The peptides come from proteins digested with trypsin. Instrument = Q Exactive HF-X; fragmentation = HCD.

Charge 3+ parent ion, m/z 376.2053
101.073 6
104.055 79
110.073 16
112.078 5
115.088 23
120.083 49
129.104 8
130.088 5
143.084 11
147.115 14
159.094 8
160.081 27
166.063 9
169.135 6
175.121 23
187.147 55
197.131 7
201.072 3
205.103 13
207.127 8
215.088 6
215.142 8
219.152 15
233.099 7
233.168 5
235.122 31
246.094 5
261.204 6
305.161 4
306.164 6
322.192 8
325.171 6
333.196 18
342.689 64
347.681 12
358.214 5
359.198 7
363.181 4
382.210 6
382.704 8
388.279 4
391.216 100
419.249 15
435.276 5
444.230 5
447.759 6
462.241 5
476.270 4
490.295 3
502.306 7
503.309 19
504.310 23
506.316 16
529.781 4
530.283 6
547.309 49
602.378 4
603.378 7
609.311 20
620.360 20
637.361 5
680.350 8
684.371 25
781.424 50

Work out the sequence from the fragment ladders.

Precursor at m/z 376.2053 and 3+, hence neutral mass 1125.594 Da.

For the y series, read from the C-terminus and start from water plus a proton (19.018):
y1 175.121: +156.103 = R
y2 306.164: +131.043 = M
y3 419.249: +113.085 = L/I
y4 547.309: +128.060 = Q
y5 684.371: +137.062 = H
y6 781.424: +97.053 = P
MH+ exceeds the last y ion by 345.18, corresponding to a gap, not read here

Together the steps give [gap 345.18]PHQLMR, with each open stretch written as its mass. L stands for leucine or isoleucine, which have the same mass.

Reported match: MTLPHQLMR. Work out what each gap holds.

345.18: MTL, 345.172 by calculation
Peptide mass: 1125.579 Da (calculated).

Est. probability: 0.99
Labelled peaks: Imm-Q (101.073); Imm-M (104.055); Imm-H (110.073); y1 (175.121); internal TL-CO (187.147); internal TL-H2O (197.131); a2 (205.103); internal PH-CO (207.127); b2-H2O (215.088); internal TL (215.142); b2 (233.099); internal PH (235.122); y2 (306.164); y5^2 (342.689); internal PHQ (363.181); y6-NH3^2 (382.704); y6^2 (391.216); y3 (419.249); y7^2 (447.759); internal LPHQ (476.270); y4-NH3 (530.283); y4 (547.309); y5 (684.371); y6 (781.424)